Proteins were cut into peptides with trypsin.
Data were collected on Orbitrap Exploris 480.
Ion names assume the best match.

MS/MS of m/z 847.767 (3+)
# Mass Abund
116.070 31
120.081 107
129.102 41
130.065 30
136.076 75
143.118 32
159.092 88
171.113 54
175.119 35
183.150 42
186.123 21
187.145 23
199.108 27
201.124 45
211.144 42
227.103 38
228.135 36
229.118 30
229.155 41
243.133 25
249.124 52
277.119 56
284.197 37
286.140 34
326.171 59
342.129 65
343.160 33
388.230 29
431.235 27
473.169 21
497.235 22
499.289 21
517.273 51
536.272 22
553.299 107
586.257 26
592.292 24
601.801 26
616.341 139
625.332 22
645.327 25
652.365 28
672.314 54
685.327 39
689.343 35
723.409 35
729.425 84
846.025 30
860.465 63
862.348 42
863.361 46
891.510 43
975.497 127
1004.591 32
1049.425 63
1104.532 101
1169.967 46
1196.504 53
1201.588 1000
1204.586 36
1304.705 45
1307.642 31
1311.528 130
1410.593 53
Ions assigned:
- 175.12: y1 +R
- 388.23: y3 +NV
- 517.27: y4 +E
- 616.34: y5 +V
- 729.43: y6 +I
- 860.47: y7 +M
- 975.50: y8 +D
- 1104.53: y9 +E
- 1201.59: y10 +P
- 171.11: b2 +GI
- 689.34: b6
- 592.29: y10-H2O++
- 672.31: b6-NH3
- 143.12: a2
- 183.15: int(PI-CO)
- 199.11: int(PE-CO)
- 201.12: int(ID-CO)
- 211.14: int(PI)
- 227.10: int(PE)
- 228.14: int(LN)
- 229.12: int(ID)
- 326.17: int(PID)
- 342.13: int(PED)
- 343.16: int(DLN)
- 473.17: int(PEDM)
- 553.30: int(PIDLN)
- 586.26: int(PEDMI)
- 652.37: int(PIDLNV)
- 685.33: int(PEDMIV)
- 120.08: imm(F)
- 159.09: imm(W)
Top candidate: GIWNFAPIDLNVPEDMIVENVR
Posterior probability: 0.99
Modifications: none
Molecular formula: C115H177N29O34S
Calculated mass: 2540.2733 Da
Backbone bonds with an ion: 11 of 21